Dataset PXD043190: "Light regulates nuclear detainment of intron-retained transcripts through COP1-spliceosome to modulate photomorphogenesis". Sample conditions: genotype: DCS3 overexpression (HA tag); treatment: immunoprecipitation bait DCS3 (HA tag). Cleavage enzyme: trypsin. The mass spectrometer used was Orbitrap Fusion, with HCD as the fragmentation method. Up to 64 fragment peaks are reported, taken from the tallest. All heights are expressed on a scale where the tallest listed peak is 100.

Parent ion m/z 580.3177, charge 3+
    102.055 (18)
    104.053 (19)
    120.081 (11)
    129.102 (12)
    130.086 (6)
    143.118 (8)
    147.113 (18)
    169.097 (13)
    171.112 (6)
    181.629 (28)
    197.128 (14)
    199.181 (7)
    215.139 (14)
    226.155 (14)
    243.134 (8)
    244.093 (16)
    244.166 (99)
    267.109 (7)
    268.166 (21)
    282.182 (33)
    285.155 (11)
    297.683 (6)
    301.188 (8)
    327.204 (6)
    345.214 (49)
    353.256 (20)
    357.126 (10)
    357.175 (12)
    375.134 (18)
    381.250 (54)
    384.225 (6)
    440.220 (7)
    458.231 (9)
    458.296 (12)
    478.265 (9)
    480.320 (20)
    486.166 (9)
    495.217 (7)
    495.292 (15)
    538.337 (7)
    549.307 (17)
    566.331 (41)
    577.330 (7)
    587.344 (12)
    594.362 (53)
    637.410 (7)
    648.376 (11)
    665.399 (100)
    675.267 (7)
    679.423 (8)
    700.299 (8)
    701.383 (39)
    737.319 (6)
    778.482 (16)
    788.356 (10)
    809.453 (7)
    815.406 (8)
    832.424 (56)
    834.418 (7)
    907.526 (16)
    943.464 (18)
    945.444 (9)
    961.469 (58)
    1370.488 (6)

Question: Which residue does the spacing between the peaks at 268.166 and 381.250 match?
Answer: With a residue mass of 113.084, leucine or isoleucine (L/I) matches the gap of 113.084.

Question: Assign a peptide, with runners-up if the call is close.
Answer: VPAIVNALEMNELTPK
Probability correct: 98%
Next best: -

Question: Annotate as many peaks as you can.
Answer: 665.399 (b7), 244.166 (y2), 961.469 (y8), 832.424 (y7), 381.250 (b4), 594.362 (b6), 345.214 (y3), 566.331 (internal PAIVNA), 701.383 (y6), 282.182 (internal PAI), 268.166 (b3), 480.320 (b5), 353.256 (a4), 104.053 (immonium M), 147.113 (y1), 102.055 (immonium E), 943.464 (y8-H2O), 375.134 (internal EMN), 907.526 (b9), 244.093 (internal NE), 778.482 (b8), 495.292 (internal PAIVN), 197.128 (b2), 226.155 (y2-H2O), 215.139 (internal LT), 169.097 (internal PA), 458.296 (y4), 129.102 (y1-H2O), 587.344 (y5), 357.175 (internal NEL), 648.376 (b7-NH3), 285.155 (internal VNA), 357.126 (internal EMN-H2O), 243.134 (internal LE), 577.330 (b6-NH3), 327.204 (y3-H2O), 130.086 (y1-NH3)

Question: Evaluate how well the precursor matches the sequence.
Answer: The error is -1.3 ppm, given a calculated m/z of 580.3184.

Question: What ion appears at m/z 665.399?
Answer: That peak, m/z 665.399, is b7: the first 7 residues (VPAIVNA), charge 1+.